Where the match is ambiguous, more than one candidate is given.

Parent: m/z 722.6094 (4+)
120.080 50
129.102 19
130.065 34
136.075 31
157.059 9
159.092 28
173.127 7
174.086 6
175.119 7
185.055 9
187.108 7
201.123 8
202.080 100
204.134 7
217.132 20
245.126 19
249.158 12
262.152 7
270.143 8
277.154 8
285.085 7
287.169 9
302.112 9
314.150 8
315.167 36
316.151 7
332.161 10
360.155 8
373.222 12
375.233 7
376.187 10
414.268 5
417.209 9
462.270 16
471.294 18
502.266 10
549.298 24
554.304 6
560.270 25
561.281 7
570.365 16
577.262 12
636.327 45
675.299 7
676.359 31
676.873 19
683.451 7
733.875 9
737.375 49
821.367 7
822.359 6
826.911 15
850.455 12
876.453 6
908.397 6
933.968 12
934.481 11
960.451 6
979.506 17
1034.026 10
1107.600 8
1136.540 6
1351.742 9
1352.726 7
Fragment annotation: 175.119 (y1 +R); 262.152 (y2 +S); 375.233 (y3 +L); 462.270 (y4 +S); 549.298 (y5 +S); 636.327 (y6 +S); 737.375 (y7 +T); 850.455 (y8 +L); 979.506 (y9 +E); 1107.600 (y10 +K); 554.304 (y10 2+); 1351.742 (y12 +PF); 676.359 (y12 2+); 733.875 (y13 2+ +D); 826.911 (y14 2+ +W); 876.453 (y15 2+ +V); 933.968 (y16 2+ +D); 1034.026 (y18 2+ +SL); 202.080 (b2 +SN); 315.167 (b3 +I); 577.262 (b5 +FD); 821.367 (b7 +PF); 908.397 (b8 +S); 1136.540 (b10 +LD); 245.126 (y2-NH3); 185.055 (b2-NH3); 174.086 (a2); 287.169 (a3); 173.127 (internal SL-CO); 201.123 (internal SL); 302.112 (internal WD); 314.150 (internal PFS-H2O); 316.151 (internal SLD); 332.161 (internal PFS); 360.155 (internal FDP); 373.222 (internal PFK); 376.187 (internal IFD); 502.266 (internal PFKE); 560.270 (internal PFSLD); 120.080 (Imm-F); 159.092 (Imm-W)
Interpretation: SNIFDPFSLDVWDPFKELTSSSLSR
Match confidence: 0.99
Mods: none | Calculated monoisotopic mass: 2886.4076 Da | Precursor error: +0.3 ppm | Protein match: 17.6 kDa class I heat shock protein 2 (HSP17.6B, Q9ZW31) | Precursor neutral mass: 2886.408 Da | Residues the ladder does not order: S1-N2, F4-D5, P6-F7, P14-F15

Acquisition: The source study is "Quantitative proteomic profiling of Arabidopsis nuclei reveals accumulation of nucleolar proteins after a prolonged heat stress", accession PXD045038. The biological material was derived from Arabidopsis thaliana. The protease here was trypsin. MS/MS acquired on Q Exactive Plus.